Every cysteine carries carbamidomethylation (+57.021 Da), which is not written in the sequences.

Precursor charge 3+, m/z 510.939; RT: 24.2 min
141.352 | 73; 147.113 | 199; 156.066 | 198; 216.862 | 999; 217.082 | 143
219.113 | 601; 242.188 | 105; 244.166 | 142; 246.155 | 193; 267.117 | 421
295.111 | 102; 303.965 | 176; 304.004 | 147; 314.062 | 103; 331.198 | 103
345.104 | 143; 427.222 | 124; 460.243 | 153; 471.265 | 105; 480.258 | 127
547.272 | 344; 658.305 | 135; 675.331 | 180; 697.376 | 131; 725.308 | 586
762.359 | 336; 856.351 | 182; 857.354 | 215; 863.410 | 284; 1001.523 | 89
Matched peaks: 147.113 is y1+ +K | 244.166 is y2+ +P | 331.198 is y3+ +S | 460.243 is y4+ +E | 547.272 is y5+ +S | 675.331 is y6+ +Q | 762.359 is y7+ +S | 863.410 is y8+ +T | 242.188 is b2+ +IK | 658.305 is y6-NH3+ | 427.222 is PTEV internal
Putative peptide: IKPTEVTSQSESPK
Match confidence: 99%
Also possible: none found
Modifications: none; Monoisotopic mass: 1529.7937 Da; Matched intensity: 31%; Bonds covered: 9 of 13; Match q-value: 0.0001; Taxon: Danio rerio; Observed mass: 1529.795 Da; Order not fixed by the main ion series: I1-K2, P3-V6

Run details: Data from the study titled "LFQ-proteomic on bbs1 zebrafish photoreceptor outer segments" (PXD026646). In terms of species, the sample is from Danio rerio. Study of the role of Bbs1/BBSome in zebrafish photoreceptor outer segment protein composition. Outer segments were mechanically isolated and sucrose-gradient enriched from adult (5 month) zygotic bbs1 mutants and wild-type sibling controls (4 pooled samples each) and analysed by label-free quantitative proteomics. Sample conditions: material: photoreceptor outer segments (retina); genotype: bbs1 knockout; time: adult, 5 months; extract: sucrose gradient enriched outer segments. The enzyme used for digestion was trypsin. Precursors were fragmented using HCD; instrument: Q Exactive HF.